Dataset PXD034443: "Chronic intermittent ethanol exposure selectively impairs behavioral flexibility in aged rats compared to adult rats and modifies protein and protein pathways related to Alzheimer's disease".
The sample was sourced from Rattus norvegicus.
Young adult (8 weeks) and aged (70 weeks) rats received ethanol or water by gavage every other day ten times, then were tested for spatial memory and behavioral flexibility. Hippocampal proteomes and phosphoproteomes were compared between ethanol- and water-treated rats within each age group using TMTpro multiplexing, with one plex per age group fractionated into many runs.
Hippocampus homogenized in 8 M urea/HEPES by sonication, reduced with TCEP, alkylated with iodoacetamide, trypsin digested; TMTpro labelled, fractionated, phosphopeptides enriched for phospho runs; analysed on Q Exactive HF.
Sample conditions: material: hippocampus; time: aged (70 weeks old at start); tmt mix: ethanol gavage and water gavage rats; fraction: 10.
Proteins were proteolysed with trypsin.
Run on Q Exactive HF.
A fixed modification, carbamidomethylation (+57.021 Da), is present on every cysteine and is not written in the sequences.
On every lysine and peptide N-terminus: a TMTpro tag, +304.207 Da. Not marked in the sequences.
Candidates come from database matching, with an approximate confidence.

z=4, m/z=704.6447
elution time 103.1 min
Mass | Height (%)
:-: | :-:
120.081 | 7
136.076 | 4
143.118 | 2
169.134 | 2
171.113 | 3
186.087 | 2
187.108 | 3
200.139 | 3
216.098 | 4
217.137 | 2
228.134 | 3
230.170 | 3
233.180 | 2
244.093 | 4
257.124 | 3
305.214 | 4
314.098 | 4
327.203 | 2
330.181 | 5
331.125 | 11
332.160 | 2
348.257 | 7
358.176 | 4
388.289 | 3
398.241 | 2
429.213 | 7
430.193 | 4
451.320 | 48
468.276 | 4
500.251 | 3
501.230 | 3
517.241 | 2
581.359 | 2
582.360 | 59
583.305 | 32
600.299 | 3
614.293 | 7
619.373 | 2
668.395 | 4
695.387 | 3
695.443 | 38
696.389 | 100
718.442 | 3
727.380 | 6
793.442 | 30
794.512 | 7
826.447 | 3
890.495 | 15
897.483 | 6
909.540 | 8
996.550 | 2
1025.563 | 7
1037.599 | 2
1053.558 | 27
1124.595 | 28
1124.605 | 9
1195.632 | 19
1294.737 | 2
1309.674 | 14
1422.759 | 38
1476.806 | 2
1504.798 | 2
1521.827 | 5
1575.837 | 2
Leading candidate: YDLPPYAANIVAVSQDVLMK, confident, 99%
Modified residues: only the fixed ones
Elemental formula: C117[13C]14H209N25[15N]4O36S
Calculated mass: 2814.5487 Da
Precursor mass error: +0.4 ppm
Measured neutral mass: 2814.550 Da
Fragment ions: imm(Y) = 136.076 | int. VA-CO = 143.118 | int. VA = 171.113 | int. AN = 186.087 | int. VS = 187.108 | int. NI-CO = 200.139 | int. SQ = 216.098 | int. NI = 228.134 | int. QD = 244.093 | int. AAN = 257.124 | tag ion = 305.214 | int. NIV = 327.203 | int. SQD = 331.125 | int. PYA = 332.160 | int. PPY = 358.176 | int. ANIV = 398.241 | int. PPYA = 429.213 | int. VSQD = 430.193 | y1 = 451.320 | b1 = 468.276 | int. PPYAA = 500.251 | int. PYAAN = 517.241 | y2 = 582.360 | b2 = 583.305 | int. PPYAAN = 614.293 | a3 = 668.395 | y3 = 695.443 | b3 = 696.389 | b4 = 793.442 | y4 = 794.512 | b5 = 890.495 | y5 = 909.540 | a6 = 1025.563 | y6 = 1037.599 | b6 = 1053.558 | b7 = 1124.595 | b8 = 1195.632 | y9 = 1294.737 | b9 = 1309.674 | b10 = 1422.759 | b11-NH3 = 1504.798 | b11 = 1521.827 | b12-NH3 = 1575.837